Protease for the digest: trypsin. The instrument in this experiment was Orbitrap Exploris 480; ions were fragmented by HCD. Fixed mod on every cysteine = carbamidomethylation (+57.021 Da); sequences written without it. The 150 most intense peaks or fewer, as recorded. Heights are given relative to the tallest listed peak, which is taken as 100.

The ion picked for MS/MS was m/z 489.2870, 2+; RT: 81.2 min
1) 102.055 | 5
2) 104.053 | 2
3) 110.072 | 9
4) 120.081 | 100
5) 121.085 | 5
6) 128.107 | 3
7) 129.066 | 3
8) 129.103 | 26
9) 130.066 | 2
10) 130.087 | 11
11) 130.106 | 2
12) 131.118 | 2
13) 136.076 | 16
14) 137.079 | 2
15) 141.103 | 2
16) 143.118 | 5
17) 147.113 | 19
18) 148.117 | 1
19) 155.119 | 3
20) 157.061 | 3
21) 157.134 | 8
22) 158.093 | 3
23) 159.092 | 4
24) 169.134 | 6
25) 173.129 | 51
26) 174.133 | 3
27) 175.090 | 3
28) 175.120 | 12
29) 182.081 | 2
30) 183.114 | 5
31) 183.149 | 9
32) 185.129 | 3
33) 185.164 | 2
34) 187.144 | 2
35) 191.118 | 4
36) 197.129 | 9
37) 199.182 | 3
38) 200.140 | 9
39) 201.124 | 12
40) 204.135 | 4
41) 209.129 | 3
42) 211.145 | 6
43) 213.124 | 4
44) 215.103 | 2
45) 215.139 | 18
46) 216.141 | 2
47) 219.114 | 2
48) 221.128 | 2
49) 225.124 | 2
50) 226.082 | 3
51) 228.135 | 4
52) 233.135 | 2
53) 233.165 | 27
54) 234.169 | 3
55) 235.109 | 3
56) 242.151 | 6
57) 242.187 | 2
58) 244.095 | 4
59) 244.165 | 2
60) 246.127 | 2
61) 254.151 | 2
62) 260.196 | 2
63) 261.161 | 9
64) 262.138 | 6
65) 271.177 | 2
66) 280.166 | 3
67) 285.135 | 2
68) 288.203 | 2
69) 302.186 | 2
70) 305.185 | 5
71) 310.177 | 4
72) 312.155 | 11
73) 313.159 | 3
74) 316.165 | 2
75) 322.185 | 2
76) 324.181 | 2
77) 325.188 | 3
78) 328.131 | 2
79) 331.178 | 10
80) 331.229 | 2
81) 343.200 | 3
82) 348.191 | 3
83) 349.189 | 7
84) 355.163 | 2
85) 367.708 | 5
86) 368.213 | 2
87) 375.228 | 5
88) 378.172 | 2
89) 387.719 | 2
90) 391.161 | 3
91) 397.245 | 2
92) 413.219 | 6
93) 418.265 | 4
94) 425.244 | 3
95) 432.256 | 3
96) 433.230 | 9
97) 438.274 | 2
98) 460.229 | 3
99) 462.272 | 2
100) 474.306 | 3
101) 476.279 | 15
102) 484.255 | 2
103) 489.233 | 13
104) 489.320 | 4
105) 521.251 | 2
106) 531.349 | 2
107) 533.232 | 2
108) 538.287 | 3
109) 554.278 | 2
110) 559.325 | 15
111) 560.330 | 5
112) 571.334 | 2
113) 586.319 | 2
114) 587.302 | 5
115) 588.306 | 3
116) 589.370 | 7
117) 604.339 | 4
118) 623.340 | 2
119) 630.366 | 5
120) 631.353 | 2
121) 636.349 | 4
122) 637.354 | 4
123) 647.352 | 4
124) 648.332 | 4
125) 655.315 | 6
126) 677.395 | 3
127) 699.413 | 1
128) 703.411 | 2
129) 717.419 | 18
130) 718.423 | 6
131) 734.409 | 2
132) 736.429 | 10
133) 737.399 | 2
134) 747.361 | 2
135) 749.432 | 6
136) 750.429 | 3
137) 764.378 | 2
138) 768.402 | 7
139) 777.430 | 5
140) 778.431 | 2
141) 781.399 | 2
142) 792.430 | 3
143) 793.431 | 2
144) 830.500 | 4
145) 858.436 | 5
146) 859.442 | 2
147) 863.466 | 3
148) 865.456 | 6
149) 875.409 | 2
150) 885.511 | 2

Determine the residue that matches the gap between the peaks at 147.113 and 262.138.
Gap: 115.025 | Match: aspartate (D) | Residue mass: 115.027

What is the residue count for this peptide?
8 residues in total.

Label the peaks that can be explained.
147.113 = y1 +K, 262.138 = y2 +D, 375.228 = y3 +L, 476.279 = y4 +T, 604.339 = y5 +Q, 717.419 = y6 +L, 830.500 = y7 +L, 261.161 = b2 +FL, 129.103 = y1-H2O, 130.087 = y1-NH3, 587.302 = y5-NH3, 586.319 = b5-NH3, 699.413 = b6-NH3, 233.165 = a2, 325.188 = int. LQT-H2O, 343.200 = int. LQT, 120.081 = immonium F, 121.085 = immonium F iso1, 130.106 = y1-H2O iso1, 148.117 = y1 iso1, 234.169 = a2 iso1, 588.306 = y5-NH3 iso1, 718.423 = y6 iso1

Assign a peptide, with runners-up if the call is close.
#1 FLLQTLDK - high, 99%

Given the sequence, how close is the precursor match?
The calculated value is m/z 489.2869, and the resulting error is +0.1 ppm.

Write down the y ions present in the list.
y1, y2, y3, y4, y5, y6 and y7.

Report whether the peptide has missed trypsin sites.
There are none.